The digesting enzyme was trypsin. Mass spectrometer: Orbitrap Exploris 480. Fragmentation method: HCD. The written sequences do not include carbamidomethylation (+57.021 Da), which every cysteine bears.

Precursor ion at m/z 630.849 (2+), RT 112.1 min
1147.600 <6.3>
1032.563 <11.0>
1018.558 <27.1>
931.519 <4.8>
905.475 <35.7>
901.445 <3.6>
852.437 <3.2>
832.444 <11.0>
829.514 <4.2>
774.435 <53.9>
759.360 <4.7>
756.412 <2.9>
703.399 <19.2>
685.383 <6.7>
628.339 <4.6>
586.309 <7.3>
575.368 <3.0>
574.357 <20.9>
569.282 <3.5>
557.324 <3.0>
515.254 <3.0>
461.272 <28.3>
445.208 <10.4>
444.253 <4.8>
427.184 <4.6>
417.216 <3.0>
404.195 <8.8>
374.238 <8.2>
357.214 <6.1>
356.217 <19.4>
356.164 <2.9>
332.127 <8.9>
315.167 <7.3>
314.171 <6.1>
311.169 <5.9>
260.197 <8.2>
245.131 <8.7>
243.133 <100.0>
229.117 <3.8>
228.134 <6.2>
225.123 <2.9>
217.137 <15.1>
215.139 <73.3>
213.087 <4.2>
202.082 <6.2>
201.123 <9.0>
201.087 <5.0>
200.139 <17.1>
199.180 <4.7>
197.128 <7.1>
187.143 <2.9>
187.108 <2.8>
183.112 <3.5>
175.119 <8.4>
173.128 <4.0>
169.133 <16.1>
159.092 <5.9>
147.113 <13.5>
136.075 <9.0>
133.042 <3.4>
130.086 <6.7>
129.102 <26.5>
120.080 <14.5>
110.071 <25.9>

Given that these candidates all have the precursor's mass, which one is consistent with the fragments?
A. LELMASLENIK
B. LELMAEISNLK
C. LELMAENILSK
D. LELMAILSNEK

Choose B, LELMAEISNLK.

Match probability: 99%
Ions assigned: 147.113: y1, 260.197: y2, 374.238: y3, 461.272: y4, 574.357: y5, 703.399: y6, 774.435: y7, 905.475: y8, 1018.558: y9, 1147.600: y10, 243.133: b2, 356.217: b3, 129.102: y1-H2O, 130.086: y1-NH3, 357.214: y3-NH3, 557.324: y5-NH3, 685.383: y6-H2O, 225.123: b2-H2O, 215.139: a2, 173.128: internal IS-CO, 183.112: internal IS-H2O, 200.139: internal NL-CO, 201.087: internal AE, 201.123: internal IS, 202.082: internal SN, 217.137: internal LM-CO, 228.134: internal NL, 245.131: internal LM, 314.171: internal AEI, 315.167: internal ISN, 332.127: internal MAE, 445.208: internal ELMA